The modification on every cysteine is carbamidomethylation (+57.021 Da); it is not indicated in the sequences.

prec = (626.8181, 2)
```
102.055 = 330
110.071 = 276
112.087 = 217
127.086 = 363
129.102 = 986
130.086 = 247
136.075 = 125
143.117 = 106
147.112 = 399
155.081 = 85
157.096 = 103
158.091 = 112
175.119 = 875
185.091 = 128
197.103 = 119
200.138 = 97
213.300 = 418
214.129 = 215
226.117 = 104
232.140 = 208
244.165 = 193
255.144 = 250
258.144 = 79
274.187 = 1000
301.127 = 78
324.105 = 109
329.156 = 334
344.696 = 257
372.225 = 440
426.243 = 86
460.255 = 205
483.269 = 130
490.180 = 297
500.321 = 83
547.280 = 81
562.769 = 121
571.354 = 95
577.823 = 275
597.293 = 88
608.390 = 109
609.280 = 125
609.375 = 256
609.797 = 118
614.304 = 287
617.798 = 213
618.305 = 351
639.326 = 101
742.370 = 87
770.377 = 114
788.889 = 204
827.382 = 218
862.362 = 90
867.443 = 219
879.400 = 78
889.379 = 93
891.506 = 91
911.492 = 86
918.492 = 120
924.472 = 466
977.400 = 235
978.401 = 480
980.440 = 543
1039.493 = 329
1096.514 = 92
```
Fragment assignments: 112.087 = immonium R-17, 158.091 = y1-17, 175.119 = y1, 197.103 = b2-17, 214.129 = b2, 255.144 = y2-17, 329.156 = b3, 426.243 = y4, 483.269 = y5, 614.304 = y6, 617.798 = precursor-18(2+), 618.305 = precursor-17(2+), 639.326 = b7, 827.382 = b9, 867.443 = y9, 924.472 = y10, 1039.493 = y11
Candidates, best first:
1. GRDGPGVMGPGPR 90%
PTMs: none | Chemical formula: C51H85N19O16S | Calculated mass: 1251.6142 Da | Precursor error: +5.9 ppm | Explained intensity: 31% | Bonds covered: 7 of 12 | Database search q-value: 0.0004 | Order not shown by the fragments: G1-R2, P5-V7, P10-P12

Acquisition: The sample under study is from Dreissena polymorpha. The peptides come from proteins digested with trypsin. Instrument: Q Exactive.